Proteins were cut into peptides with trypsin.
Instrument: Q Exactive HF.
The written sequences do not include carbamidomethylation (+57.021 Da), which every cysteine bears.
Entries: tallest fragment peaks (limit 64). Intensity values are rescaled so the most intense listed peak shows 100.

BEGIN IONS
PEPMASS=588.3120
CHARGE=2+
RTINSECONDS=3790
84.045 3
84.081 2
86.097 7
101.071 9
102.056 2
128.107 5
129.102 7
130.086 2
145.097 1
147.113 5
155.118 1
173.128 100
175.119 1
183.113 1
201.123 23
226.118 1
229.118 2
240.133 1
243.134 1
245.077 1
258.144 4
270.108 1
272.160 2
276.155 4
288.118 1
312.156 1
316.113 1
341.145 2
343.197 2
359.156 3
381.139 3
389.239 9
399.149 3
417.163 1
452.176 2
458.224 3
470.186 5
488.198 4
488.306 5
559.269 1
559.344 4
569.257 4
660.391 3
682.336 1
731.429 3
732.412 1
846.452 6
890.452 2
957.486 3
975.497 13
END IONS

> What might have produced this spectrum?
TVEDATAVIEK (99%)

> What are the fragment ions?
147.113  y1 +K
276.155  y2 +E
389.239  y3 +I
488.306  y4 +V
559.344  y5 +A
660.391  y6 +T
731.429  y7 +A
846.452  y8 +D
975.497  y9 +E
201.123  b2 +TV
129.102  y1-H2O
130.086  y1-NH3
258.144  y2-H2O
957.486  y9-H2O
183.113  b2-H2O
312.156  b3-H2O
173.128  a2
229.118  int VE
243.134  int IE
245.077  int ED
270.108  int DAT-H2O
272.160  int TAV
288.118  int DAT
316.113  int EDA
343.197  int ATAV
359.156  int DATA
417.163  int EDAT
84.045  immonium E-H2O
84.081  immonium K-NH3
86.097  immonium L/I
102.056  immonium E

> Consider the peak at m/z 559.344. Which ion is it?
m/z 559.344 is identified as y5, representing the last 5 residues (AVIEK), charge 1+.